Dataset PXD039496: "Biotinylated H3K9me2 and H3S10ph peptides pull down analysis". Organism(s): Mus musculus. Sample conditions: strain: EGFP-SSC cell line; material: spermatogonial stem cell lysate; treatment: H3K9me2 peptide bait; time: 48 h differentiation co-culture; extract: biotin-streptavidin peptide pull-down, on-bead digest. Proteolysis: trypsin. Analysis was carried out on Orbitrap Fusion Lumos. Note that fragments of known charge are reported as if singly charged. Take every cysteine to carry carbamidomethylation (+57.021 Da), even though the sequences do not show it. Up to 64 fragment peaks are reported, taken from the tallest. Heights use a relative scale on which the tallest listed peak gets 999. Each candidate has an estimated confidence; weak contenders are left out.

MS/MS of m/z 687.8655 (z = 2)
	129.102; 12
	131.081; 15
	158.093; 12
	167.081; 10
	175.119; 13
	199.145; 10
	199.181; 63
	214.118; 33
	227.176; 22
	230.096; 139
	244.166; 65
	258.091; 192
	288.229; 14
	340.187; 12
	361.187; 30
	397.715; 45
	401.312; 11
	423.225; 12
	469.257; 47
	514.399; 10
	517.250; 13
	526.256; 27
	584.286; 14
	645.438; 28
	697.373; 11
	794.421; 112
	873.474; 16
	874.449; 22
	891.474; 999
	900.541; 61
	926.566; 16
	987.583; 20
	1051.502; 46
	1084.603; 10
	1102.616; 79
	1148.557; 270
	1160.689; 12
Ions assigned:
158.09 → y1-NH3
175.12 → y1
199.18 → a2
227.18 → b2
230.10 → internal PC-CO
258.09 → internal PC
397.72 → y6++
423.23 → internal PPLD
469.26 → y3
517.25 → y8-H2O++
526.26 → y8++
584.29 → y4
697.37 → y5
794.42 → y6
874.45 → y7-NH3
891.47 → y7
1051.50 → y8
1148.56 → y9
Candidate sequences:
* LLPCPPLDFFR, firm, 99%
Mods: only the fixed ones; Molecular formula: C66H99N15O15S; Calculated mass: 1373.7166 Da; Mass error: -0.1 ppm; Matched intensity: 82%; Cleavages seen: 8 of 10; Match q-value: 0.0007; Protein match: Nucleolar protein 6 (Nol6, Q8R5K4); Position in protein: 262-272